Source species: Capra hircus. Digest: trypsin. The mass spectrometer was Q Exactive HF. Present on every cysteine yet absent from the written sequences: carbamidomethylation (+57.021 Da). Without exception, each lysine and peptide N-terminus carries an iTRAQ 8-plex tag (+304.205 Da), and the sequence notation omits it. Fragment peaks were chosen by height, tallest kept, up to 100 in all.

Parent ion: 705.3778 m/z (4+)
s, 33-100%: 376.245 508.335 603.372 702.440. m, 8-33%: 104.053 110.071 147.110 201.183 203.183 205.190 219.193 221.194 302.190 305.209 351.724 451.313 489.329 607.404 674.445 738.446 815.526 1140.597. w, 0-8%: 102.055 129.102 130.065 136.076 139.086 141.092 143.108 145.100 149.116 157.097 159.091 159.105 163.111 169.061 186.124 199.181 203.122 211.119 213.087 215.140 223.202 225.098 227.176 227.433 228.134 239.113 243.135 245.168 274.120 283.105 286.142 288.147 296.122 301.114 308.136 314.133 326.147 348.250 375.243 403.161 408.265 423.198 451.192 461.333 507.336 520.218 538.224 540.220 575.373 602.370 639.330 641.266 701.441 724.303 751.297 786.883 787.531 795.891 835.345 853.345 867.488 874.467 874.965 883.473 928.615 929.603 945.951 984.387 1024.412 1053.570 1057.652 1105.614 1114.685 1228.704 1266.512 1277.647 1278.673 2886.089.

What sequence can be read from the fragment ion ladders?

The precursor is at m/z 705.3778, its charge is 4+, and its neutral mass is 2817.482 Da.

y series, reading in from the C-terminus, initial value water plus a proton (19.018):
y1 451.313: +432.295 = K(+304.21)
y2 508.335: +57.022 = G
y3 607.404: +99.069 = V
y4 738.446: +131.042 = M
y5 867.488: +129.042 = E
y6 1053.570: +186.082 = W
y7 1140.597: +87.027 = S
y8 1277.647: +137.050 = H
From the final y ion to the whole peptide (MH+): 1540.84 = a stretch of undetermined residues

b series | from N-terminus | start H+ (1.007):
b1 376.245: +375.238 = A with the terminal +304.21
b2 489.329: +113.084 = L/I
b3 603.372: +114.043 = N
b4 702.440: +99.068 = V
b5 815.526: +113.086 = L/I
b6 928.615: +113.089 = L/I
b7 1057.652: +129.037 = E
b8 1114.685: +57.033 = G

Across the two ladders, b 1114.685 to the complement of y 1277.647: 427.16 = a stretch of undetermined residues

Together the steps give ALNVLLEG<427.16>HSWEMVGK, with each open stretch written as its mass. Each L may be isoleucine.

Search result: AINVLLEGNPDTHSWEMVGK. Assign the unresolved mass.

The gap of 427.16 is NPDT, calculated 427.170.
Total: 2817.494 Da calculated, 2817.482 Da from the precursor.

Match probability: 0.99
Identified fragments: 603.372 = b3+, 702.440 = b4+, 508.335 = y2+, 376.245 = b1+, 815.526 = b5+, 489.329 = b2+, 110.071 = Imm-H, 607.404 = y3+, 674.445 = a4+, 451.313 = y1+, 104.053 = Imm-M, 738.446 = y4+, 1140.597 = y7+, 305.209 = cleaved tag, 102.055 = Imm-E, 1053.570 = y6+, 867.488 = y5+, 928.615 = b6+, 243.135 = LE internal, 228.134 = IN internal, 199.181 = LL-CO internal, 213.087 = PD internal, 314.133 = PDT internal, 795.891 = y11++, 239.113 = TH internal, 1228.704 = b9+, 225.098 = HS internal, 538.224 = PDTHS internal, 575.373 = a3+, 159.091 = Imm-W, 451.192 = PDTH internal, 883.473 = b14++, 348.250 = a1+, 724.303 = PDTHSW internal, 1057.652 = b7+, 1277.647 = y8+, 786.883 = y11-H2O++, 227.176 = LL internal, 283.105 = EGN-H2O internal, 461.333 = a2+, 540.220 = HSWE internal, 211.119 = TH-CO internal, 874.965 = b14-NH3++, 787.531 = a5+, 301.114 = EGN internal, 639.330 = y8++, 129.102 = VG-CO internal, 1114.685 = b8+, 403.161 = SWE internal, 296.122 = PDT-H2O internal, 874.467 = b14-H2O++, 945.951 = y14++, 157.097 = VG internal